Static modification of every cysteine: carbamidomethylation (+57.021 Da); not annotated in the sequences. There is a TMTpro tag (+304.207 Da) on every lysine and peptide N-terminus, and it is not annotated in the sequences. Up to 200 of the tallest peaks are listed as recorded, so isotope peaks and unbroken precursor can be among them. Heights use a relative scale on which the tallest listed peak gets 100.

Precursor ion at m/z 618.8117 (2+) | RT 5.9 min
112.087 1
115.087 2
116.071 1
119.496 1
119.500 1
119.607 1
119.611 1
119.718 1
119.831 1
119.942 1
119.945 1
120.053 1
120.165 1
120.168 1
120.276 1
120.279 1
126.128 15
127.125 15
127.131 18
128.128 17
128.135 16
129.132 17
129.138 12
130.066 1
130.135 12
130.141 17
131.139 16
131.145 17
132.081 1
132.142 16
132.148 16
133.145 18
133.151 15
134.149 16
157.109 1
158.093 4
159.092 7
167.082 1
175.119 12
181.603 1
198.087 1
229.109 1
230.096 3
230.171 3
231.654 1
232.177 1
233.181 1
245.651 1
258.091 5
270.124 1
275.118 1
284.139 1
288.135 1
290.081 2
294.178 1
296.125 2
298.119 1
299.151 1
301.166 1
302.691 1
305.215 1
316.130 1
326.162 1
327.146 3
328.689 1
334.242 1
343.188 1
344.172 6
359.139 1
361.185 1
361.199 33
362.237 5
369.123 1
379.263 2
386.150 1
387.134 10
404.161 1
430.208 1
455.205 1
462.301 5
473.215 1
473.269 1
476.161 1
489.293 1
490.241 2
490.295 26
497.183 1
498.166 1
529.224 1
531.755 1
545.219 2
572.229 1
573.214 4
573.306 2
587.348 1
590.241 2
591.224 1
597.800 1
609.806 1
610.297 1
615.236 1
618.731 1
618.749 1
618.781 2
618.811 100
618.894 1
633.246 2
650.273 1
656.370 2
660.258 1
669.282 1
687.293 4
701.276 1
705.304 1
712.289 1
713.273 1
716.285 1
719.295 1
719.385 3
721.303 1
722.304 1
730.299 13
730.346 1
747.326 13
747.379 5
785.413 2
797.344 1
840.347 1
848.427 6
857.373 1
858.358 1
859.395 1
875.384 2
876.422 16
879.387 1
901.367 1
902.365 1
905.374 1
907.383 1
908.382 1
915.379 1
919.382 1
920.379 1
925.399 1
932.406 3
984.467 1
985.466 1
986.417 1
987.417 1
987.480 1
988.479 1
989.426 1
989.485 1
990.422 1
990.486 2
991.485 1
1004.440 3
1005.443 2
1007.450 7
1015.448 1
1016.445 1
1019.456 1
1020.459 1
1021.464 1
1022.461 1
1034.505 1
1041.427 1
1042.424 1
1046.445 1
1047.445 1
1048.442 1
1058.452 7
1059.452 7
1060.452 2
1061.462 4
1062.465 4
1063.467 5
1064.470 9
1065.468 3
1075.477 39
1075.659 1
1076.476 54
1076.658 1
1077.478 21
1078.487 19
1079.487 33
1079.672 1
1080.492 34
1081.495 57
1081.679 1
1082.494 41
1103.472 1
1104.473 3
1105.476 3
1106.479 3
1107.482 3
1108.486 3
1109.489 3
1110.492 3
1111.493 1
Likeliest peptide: GQPCEWR
Estimated confidence: confident
Monoisotopic mass: 1235.6042 Da | Precursor error: +3.8 ppm | Cleavages seen: 6 of 6 | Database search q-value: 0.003
Explained peaks: 175.119 (y1 +R), 361.199 (y2 +W), 490.241 (y3 +E), 650.273 (y4 +C), 747.326 (y5 +P), 875.384 (y6 +Q), 362.237 (b1 +G), 490.295 (b2 +Q), 587.348 (b3 +P), 747.379 (b4 +C), 876.422 (b5 +E), 157.109 (y1-18), 158.093 (y1-17), 343.188 (y2-18), 344.172 (y2-17), 473.215 (y3-17), 633.246 (y4-17), 730.299 (y5-17), 857.373 (y6-18), 858.358 (y6-17), 473.269 (b2-17), 730.346 (b4-17), 859.395 (b5-17), 334.242 (a1), 462.301 (a2), 719.385 (a4), 848.427 (a5), 609.806 (precursor-18^2+), 610.297 (precursor-17^2+), 618.811 (precursor^2+), 369.123 (int PCE-18), 386.150 (int QPC), 387.134 (int PCE), 476.161 (int CEW), 573.214 (int PCEW), 112.087 (R-17 immonium), 159.092 (W immonium), 305.215 (intact tag), 126.128 (tag reporter), 127.125 (tag reporter), 127.131 (tag reporter), 128.128 (tag reporter), 128.135 (tag reporter), 129.132 (tag reporter), 129.138 (tag reporter), 130.135 (tag reporter), 130.141 (tag reporter), 131.139 (tag reporter), 131.145 (tag reporter), 132.142 (tag reporter), 132.148 (tag reporter), 133.145 (tag reporter), 133.151 (tag reporter), 134.149 (tag reporter)

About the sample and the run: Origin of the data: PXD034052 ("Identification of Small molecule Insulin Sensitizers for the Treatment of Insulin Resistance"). Sample species: Mus musculus. Experimental condition: multiplex: pooled TMTpro-16plex channels of mixed experimental conditions. Digestion protease: trypsin. Instrument and fragmentation method: Orbitrap Eclipse, HCD.